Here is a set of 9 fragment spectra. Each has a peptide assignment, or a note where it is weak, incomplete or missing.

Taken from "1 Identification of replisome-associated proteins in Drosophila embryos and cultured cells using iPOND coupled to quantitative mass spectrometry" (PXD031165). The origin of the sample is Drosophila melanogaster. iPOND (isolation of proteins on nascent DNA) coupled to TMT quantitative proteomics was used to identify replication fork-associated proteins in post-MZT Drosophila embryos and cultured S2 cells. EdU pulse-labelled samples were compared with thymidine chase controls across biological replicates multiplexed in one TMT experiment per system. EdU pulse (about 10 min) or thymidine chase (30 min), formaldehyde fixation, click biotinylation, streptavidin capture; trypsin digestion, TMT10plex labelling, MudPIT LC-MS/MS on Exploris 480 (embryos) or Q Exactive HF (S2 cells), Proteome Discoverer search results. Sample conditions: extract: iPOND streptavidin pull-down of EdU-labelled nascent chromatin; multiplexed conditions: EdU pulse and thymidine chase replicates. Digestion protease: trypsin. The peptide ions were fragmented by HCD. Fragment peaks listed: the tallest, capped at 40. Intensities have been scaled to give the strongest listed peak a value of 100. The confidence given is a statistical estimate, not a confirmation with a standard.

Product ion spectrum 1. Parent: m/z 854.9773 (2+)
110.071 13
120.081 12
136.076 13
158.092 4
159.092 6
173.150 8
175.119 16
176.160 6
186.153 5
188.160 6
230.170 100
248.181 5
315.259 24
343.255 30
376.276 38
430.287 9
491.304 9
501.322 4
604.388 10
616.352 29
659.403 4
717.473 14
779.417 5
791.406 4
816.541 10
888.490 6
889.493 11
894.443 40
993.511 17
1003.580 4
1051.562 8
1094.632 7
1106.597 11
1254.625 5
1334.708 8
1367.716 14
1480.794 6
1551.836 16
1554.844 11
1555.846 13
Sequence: (tmt)-LLSDTEIQAIYGR with an M+1 precursor 60% / other 40%
Identified fragments: {"136.076": "immonium Y", "158.092": "y1-NH3", "175.119": "y1", "230.170": "whole tag", "315.259": "a1", "343.255": "b1", "888.490": "b6", "889.493": "b6 iso1"}

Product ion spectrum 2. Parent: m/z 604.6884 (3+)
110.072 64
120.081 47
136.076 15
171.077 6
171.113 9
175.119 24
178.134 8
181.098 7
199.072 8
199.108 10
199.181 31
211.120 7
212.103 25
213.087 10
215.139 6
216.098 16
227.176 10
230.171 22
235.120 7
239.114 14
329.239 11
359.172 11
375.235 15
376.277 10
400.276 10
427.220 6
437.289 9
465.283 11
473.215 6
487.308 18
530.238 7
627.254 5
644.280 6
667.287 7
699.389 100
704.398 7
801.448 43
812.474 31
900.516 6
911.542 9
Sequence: (tmt)-VASPDIVVPTLDTVR with an M+1 precursor 99%
Modifications: a TMT 6/10/11-plex tag on the N-terminus
Formula: C78[13C]4H140N19[15N]O25
Identified fragments: {"171.113": "int PT-CO", "175.119": "y1", "181.098": "int PT-H2O", "199.108": "int PT", "213.087": "int PD", "215.139": "int TL", "230.171": "whole tag", "329.239": "b1", "375.235": "y3", "400.276": "b2", "427.220": "int PTLD", "487.308": "b3", "699.389": "b5", "704.398": "y6", "801.448": "y7", "812.474": "b6", "900.516": "y8", "911.542": "b7"}

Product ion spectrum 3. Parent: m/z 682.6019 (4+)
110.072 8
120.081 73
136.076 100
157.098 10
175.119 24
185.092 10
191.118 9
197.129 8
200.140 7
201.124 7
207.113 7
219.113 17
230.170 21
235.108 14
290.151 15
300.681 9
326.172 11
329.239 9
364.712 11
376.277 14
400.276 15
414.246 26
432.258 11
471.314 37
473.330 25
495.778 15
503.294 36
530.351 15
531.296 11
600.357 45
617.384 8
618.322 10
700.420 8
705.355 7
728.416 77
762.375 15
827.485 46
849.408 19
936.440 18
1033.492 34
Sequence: (tmt)-VAAEQVYAAFALTEPSSGSDAGSIR with an M+1 precursor 99%
Modifications: a TMT 6/10/11-plex tag on the N-terminus
Formula: C116[13C]4H189N30[15N]O41
Identified fragments: {"120.081": "immonium F", "136.076": "immonium Y", "157.098": "int PS-CO", "175.119": "y1", "185.092": "int PS", "191.118": "int AF-CO", "201.124": "int SI", "207.113": "int YA-CO", "219.113": "int AF", "230.170": "whole tag", "235.108": "int YA", "290.151": "int AAF", "329.239": "b1", "400.276": "b2", "414.246": "y4-H2O", "432.258": "y4", "471.314": "b3", "503.294": "y5", "600.357": "b4", "618.322": "y6", "700.420": "a5", "705.355": "y7", "728.416": "b5", "762.375": "y8", "827.485": "b6", "849.408": "y9", "936.440": "y10", "1033.492": "y11"}

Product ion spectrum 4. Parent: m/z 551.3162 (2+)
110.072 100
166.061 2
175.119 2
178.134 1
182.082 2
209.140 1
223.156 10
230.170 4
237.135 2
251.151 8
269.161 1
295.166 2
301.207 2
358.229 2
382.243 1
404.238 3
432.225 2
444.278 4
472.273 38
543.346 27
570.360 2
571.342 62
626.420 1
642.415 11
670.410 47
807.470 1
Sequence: (tmt)-AGNVVHLY 99%
Modifications: a TMT 6/10/11-plex tag on the N-terminus
Formula: C48[13C]4H81N12[15N]O13
Identified fragments: {"110.072": "immonium H", "182.082": "y1", "209.140": "int VH-CO", "223.156": "int HL-CO", "230.170": "whole tag", "237.135": "int VH", "251.151": "int HL", "295.166": "y2", "301.207": "b1", "358.229": "b2", "404.238": "b6 2+", "432.225": "y3", "444.278": "a3", "472.273": "b3", "543.346": "a4", "571.342": "b4", "642.415": "a5", "670.410": "b5", "807.470": "b6"}

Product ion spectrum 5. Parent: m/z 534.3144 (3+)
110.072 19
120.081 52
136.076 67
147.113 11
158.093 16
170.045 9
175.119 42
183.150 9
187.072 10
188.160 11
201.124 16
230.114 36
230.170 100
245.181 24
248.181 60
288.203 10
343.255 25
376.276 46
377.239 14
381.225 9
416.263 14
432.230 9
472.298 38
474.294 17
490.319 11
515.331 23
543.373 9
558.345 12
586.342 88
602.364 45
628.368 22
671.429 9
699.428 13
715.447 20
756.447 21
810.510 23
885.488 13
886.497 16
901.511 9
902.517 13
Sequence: (tmt)-LENLGELSVQLR with an M+1 precursor 99%
Modifications: a TMT 6/10/11-plex tag on the N-terminus
Formula: C67[13C]4H123N18[15N]O22
Identified fragments: {"158.093": "y1-NH3", "175.119": "y1", "230.170": "whole tag", "288.203": "y2", "343.255": "b1", "416.263": "y3", "472.298": "b2", "515.331": "y4", "558.345": "a3", "586.342": "b3", "602.364": "y5", "671.429": "a4", "699.428": "b4", "715.447": "y6", "756.447": "b5", "885.488": "b6", "886.497": "b6 iso1", "901.511": "y8", "902.517": "y8 iso1"}

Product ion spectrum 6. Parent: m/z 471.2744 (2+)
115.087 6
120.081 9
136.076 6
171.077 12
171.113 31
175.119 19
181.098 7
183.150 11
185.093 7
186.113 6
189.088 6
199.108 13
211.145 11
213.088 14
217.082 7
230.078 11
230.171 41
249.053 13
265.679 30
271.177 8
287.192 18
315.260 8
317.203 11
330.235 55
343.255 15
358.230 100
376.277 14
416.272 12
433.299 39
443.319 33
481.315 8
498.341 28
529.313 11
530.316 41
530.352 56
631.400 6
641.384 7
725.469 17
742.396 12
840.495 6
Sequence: TDGGLPIIR 80% / other 20%
Identified fragments: {"175.119": "y1", "189.088": "a2", "217.082": "b2", "271.177": "y2-NH3", "481.315": "y4-NH3", "498.341": "y4", "725.469": "y7", "840.495": "y8"}

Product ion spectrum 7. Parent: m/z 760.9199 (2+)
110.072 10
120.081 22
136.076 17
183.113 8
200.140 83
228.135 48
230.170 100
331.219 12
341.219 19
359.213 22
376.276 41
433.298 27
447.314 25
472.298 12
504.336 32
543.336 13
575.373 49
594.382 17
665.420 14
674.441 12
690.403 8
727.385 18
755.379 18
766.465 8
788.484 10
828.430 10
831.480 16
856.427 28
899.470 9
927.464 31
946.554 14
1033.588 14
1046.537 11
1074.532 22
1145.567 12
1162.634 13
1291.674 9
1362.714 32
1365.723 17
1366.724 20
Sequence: (tmt)-EVD(-h2o)EATAFAK(tmt) 80% / (tmt)-EVDE(-h2o)ATAFAK(tmt) 10% / other 10%
Identified fragments, assuming the first: {"120.081": "immonium F", "230.170": "whole tag", "331.219": "a1", "359.213": "b1", "376.276": "y1", "447.314": "y2", "594.382": "y3", "665.420": "y4", "727.385": "a5", "755.379": "b5", "766.465": "y5", "828.430": "a6", "856.427": "b6", "899.470": "a7", "927.464": "b7", "1046.537": "y8-NH3", "1074.532": "b8", "1145.567": "b9", "1162.634": "y9"}

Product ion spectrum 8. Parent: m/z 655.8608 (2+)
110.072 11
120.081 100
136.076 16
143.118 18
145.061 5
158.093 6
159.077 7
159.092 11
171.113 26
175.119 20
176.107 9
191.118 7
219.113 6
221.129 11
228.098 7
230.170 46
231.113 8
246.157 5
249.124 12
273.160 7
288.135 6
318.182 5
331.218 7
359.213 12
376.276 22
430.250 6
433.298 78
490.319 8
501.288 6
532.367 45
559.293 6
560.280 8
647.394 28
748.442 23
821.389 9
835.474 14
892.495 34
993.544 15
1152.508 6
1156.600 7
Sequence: VAFTGSTDVGK(tmt) 99%
Modifications: a TMT 6/10/11-plex tag on K11
Formula: C55[13C]4H96N13[15N]O19
Identified fragments: {"120.081": "immonium F", "143.118": "a2", "145.061": "int GS", "159.077": "int TG", "171.113": "b2", "191.118": "int AF-CO", "219.113": "int AF", "221.129": "int FT-CO", "230.170": "whole tag", "231.113": "int FT-H2O", "249.124": "int FT", "318.182": "b3", "376.276": "y1", "433.298": "y2", "532.367": "y3", "647.394": "y4", "748.442": "y5", "835.474": "y6", "892.495": "y7", "993.544": "y8"}

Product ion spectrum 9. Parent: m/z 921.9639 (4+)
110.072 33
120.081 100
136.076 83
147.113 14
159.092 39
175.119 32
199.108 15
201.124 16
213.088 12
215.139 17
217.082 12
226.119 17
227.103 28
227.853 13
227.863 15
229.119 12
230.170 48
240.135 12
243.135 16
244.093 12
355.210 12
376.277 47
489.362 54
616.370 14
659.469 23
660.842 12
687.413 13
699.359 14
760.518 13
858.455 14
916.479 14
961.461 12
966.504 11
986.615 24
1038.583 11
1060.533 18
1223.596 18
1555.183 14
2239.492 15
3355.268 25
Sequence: (tmt)-LC(cam)IANDSGYFLDISM(ox)YTEQTEPETGIIK(tmt) with an M+2 precursor 90%
Modifications: a TMT 6/10/11-plex tag on the N-terminus, carbamidomethylation on C2, oxidation on M15 and a TMT 6/10/11-plex tag on K28
Formula: C157[13C]8H258N34[15N]2O54S2
Identified fragments: {"120.081": "immonium F", "136.076": "immonium Y", "199.108": "int EP-CO", "201.124": "int IS", "227.103": "int EP", "229.119": "int LD", "230.170": "whole tag", "376.277": "y1", "489.362": "y2", "616.370": "b3", "659.469": "y4", "687.413": "b4", "760.518": "y5", "916.479": "b6", "986.615": "y7", "1060.533": "b8", "1223.596": "b9"}